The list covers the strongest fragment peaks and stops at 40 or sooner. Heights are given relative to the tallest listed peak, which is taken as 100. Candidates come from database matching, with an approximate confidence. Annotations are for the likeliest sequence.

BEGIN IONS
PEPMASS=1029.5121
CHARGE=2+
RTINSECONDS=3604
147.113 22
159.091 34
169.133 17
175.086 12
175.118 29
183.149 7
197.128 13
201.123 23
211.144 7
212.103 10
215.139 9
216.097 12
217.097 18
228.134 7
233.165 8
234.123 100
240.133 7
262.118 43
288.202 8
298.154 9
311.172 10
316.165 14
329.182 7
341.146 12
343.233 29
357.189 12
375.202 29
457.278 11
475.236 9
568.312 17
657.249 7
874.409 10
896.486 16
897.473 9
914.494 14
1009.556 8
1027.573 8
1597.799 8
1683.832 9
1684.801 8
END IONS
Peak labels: none
Possible identities: no reliable match
Precursor neutral mass: 2057.010 Da

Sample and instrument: Protease: trypsin. Fragmentation mode: HCD.